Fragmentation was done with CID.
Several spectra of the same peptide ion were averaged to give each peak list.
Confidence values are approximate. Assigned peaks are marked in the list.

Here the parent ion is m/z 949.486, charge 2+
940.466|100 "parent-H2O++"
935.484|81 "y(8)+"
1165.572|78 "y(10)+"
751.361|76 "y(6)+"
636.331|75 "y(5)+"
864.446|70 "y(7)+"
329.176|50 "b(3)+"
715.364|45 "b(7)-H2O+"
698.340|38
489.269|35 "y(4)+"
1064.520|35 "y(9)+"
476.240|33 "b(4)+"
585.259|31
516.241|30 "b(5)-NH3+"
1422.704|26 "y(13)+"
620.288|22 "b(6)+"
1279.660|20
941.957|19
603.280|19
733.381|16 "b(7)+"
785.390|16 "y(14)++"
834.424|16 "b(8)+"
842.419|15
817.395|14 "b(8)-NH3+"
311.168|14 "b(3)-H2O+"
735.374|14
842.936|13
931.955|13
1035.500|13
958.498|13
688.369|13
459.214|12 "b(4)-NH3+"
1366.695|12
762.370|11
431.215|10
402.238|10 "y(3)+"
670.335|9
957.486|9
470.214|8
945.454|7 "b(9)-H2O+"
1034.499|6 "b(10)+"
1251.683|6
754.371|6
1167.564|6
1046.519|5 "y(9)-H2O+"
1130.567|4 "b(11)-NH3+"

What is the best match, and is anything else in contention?
1. QSLFGSITEALDFSQVR - very high, 99%

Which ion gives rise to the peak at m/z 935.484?
m/z 935.484 is assigned as y(8)+, that is, the last 8 residues (ALDFSQVR), charge 1+.

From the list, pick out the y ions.
y3, y4, y5, y6, y7, y8, y9, y10, y13 and y14.

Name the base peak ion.
The peak at m/z 940.466 is assigned to parent-H2O++, which represents the whole peptide after loss of water.

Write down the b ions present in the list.
b3, b4, b6, b7, b8 and b10.